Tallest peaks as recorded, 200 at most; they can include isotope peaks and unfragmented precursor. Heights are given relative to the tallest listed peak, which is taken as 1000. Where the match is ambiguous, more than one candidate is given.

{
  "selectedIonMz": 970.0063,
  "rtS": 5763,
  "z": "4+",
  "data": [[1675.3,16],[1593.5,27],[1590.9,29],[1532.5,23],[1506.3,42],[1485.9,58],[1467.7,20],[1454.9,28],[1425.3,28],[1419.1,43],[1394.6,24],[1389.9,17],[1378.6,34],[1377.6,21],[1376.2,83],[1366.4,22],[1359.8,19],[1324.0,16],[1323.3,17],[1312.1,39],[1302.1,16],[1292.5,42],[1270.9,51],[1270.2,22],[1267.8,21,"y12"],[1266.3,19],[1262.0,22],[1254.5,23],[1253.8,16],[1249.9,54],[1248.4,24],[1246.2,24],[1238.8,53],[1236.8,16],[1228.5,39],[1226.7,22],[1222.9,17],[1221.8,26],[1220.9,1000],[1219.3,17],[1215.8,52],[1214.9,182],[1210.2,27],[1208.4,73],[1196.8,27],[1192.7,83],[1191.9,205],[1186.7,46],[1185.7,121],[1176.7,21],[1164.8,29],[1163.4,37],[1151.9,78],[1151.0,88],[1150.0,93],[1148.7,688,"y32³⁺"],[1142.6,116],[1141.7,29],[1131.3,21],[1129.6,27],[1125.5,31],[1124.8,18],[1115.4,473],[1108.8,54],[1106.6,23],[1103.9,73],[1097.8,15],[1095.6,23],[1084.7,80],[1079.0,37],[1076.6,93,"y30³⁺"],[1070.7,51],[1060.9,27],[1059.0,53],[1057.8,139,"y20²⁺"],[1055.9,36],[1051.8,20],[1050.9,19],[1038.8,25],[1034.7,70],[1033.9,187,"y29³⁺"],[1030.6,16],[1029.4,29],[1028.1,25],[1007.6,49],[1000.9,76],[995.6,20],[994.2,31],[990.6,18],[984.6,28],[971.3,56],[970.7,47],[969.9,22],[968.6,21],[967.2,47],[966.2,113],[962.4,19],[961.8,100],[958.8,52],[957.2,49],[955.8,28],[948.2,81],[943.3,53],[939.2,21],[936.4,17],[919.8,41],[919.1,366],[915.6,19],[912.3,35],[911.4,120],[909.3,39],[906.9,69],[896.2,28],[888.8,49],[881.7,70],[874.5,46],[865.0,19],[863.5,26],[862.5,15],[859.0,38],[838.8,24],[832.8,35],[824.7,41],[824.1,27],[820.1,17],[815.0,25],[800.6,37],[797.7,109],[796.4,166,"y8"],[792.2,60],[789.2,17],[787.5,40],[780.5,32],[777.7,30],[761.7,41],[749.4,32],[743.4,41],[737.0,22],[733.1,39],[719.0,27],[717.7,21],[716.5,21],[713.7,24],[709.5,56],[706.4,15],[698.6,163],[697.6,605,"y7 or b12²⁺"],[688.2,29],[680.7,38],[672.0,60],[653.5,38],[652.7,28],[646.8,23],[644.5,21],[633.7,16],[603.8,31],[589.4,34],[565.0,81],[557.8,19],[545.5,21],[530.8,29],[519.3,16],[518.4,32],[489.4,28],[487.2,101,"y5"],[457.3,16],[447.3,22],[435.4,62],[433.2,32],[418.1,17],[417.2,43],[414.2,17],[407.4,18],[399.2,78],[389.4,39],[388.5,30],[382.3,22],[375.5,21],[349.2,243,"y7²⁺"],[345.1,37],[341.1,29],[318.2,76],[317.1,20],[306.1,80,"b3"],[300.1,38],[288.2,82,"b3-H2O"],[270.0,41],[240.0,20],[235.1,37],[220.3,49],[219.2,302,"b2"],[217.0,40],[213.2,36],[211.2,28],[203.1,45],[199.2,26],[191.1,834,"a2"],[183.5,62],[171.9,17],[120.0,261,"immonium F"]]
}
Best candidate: AFSETDQTEDLRAISVPTLVLHGEDDQIVPIVAAAR (good, 90%)
PTMs: none
Precursor error: +1.4 ppm
Share of listed intensity explained: 29%
Cleavages seen: 10 of 35

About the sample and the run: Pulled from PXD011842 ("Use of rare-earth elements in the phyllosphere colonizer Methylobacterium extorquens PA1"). Sample: Methylorubrum extorquens PA1. Conditions of this sample: strain: PA1; material: bacterial cells. The proteins had been digested by trypsin. The spectra come from Orbitrap Fusion, and fragmentation was by HCD. The fragment scans are low resolution (about ±0.5 m/z).